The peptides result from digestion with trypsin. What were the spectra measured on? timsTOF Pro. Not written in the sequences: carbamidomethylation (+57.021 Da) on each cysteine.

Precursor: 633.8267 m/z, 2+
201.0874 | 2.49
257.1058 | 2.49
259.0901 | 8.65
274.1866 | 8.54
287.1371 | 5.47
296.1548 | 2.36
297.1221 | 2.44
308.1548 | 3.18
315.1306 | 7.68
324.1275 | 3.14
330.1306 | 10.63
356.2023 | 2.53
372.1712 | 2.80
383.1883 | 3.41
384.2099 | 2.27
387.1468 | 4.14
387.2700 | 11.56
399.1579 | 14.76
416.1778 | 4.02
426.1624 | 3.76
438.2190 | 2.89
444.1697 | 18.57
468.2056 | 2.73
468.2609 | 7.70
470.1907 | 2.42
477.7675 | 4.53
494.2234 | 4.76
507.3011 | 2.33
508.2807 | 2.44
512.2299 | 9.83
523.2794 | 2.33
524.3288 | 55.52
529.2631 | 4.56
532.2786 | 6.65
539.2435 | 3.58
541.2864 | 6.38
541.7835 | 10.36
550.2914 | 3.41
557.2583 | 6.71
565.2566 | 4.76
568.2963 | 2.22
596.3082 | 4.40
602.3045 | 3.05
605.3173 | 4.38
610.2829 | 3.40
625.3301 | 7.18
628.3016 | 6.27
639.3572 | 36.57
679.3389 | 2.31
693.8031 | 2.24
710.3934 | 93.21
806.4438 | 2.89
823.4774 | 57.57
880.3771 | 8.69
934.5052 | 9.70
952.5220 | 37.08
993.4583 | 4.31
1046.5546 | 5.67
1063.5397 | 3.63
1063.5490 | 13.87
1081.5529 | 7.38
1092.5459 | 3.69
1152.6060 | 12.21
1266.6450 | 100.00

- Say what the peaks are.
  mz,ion
274.1866,y2 +VR
387.2700,y3 +L
524.3288,y4 +H
639.3572,y5 +D
710.3934,y6 +A
823.4774,y7 +L
952.5220,y8 +E
1081.5529,y9 +E
541.2864,y9(2+)
1152.6060,y10 +A
605.3173,y11(2+) +G
315.1306,b4
444.1697,b5 +E
557.2583,b6 +L
628.3016,b7 +A
880.3771,b9 +DH
993.4583,b10 +L
1092.5459,b11 +V
507.3011,y4-17
806.4438,y7-17
934.5052,y8-18
1063.5490,y9-18
532.2786,y9-18(2+)
568.2963,y10-17(2+)
596.3082,y11-18(2+)
297.1221,b4-18
426.1624,b5-18
539.2435,b6-18
610.2829,b7-18
287.1371,a4
416.1778,a5
529.2631,a6
1266.6450,parent
201.0874,int AE
259.0901,int EE
324.1275,int ADH
330.1306,int AEE

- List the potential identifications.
  * GGAEELADHLVR | confident, 99%

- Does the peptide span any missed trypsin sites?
  No missed cleavages.

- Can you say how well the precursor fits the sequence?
  m/z (calc) = 633.8255; error = +1.9 ppm.

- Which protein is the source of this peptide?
  Glycosyltransferase (CCNA_01066, A0A0H3C6E6), residues 15 to 26.